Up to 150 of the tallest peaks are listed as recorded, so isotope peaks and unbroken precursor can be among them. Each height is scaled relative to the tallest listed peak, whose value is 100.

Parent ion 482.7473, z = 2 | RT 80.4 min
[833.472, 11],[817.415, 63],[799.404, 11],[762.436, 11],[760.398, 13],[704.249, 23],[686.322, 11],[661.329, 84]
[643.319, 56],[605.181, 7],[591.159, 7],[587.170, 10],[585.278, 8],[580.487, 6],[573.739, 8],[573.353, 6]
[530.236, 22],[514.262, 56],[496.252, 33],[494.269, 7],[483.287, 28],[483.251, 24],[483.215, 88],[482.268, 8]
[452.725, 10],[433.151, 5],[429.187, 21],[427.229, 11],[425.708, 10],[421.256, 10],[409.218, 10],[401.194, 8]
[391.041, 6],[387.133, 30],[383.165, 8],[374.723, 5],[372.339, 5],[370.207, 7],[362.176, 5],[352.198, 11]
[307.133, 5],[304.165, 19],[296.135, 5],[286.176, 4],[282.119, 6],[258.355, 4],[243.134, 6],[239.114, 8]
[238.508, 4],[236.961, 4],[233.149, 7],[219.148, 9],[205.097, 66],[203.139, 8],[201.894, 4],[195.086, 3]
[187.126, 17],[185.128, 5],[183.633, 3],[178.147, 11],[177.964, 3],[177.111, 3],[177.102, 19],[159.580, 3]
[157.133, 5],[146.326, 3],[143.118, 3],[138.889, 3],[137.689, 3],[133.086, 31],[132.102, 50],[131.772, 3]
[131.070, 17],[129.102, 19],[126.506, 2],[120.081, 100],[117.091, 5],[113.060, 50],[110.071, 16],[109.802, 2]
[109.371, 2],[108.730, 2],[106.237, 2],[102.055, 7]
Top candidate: FGVFSGHTL, very high, 99%
PTMs: none | Mass error: -1.4 ppm | Cleavages seen: 8 of 8 | Protein: Fanconi anemia group A protein (FANCA, O15360) | Protein positions: 299-307 | Taxon: Homo sapiens | Residues whose order the peaks leave open: none
Peak labels:
- imm(H), 110.07
- imm(F), 120.08
- y1, 132.10
- a2, 177.10
- int(GH), 195.09
- b2, 205.10
- y2, 233.15
- int(HT), 239.11
- int(SGH), 282.12
- int(GHT), 296.14
- b3, 304.17
- y3-H2O, 352.20
- y3, 370.21
- int(SGHT), 383.17
- y4-H2O, 409.22
- y4, 427.23
- int(FSGH), 429.19
- y5-H2O, 496.25
- y5, 514.26
- y6-H2O, 643.32
- y6, 661.33
- y7, 760.40
- y8-H2O, 799.40
- y8, 817.42

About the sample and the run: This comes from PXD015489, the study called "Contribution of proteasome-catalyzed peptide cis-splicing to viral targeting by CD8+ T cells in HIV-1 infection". The sample was obtained from Homo sapiens. No protease digestion was performed before the peptides were measured. Measured on Orbitrap Fusion Lumos.